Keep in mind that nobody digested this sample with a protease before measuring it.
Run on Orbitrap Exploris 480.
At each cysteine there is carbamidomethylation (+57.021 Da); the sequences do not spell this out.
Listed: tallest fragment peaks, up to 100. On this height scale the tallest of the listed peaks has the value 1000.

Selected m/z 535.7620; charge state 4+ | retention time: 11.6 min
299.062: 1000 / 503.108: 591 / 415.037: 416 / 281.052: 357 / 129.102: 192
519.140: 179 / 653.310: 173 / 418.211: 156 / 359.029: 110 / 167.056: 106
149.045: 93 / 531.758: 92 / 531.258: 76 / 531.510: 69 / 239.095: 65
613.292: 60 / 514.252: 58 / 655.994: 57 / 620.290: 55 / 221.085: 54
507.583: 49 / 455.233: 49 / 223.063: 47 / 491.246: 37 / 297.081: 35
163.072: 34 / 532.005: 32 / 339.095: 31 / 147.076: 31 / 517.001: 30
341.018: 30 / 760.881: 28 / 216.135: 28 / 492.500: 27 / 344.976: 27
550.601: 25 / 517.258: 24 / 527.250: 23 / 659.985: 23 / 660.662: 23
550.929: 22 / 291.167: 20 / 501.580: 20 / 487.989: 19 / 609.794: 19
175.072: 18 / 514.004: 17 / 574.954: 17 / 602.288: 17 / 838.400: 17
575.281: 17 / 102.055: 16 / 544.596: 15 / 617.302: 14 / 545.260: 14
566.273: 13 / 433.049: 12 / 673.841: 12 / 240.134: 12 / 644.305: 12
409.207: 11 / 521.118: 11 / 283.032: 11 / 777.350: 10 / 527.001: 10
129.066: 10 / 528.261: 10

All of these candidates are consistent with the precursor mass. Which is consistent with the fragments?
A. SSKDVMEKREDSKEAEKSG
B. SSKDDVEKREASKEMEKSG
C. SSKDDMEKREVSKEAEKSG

Answer: A, SSKDVMEKREDSKEAEKSG.

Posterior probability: 0.99
Fragment matches:
102.06  immonium E
147.08  a(2)
163.07  y(2)
175.07  b(2)
291.17  y(3)
409.21  y(8)-H2O++
418.21  y(8)++
455.23  y(12)+++
491.25  y(5)
507.58  b(13)+++
514.00  y(18)++++
517.26  b(5)
531.26  parent-H2O++++
531.51  parent-NH3++++
531.76  parent-NH3++++ M+1
532.01  parent-NH3++++ M+2
550.60  b(14)+++
574.95  y(15)+++
602.29  y(6)-H2O
609.79  y(11)-NH3++
613.29  y(16)+++
617.30  b(16)+++
620.29  y(6)
644.31  b(11)-H2O++
653.31  b(11)++
655.99  y(17)+++
659.99  b(17)+++
673.84  y(12)-NH3++
760.88  b(13)++
777.35  b(7)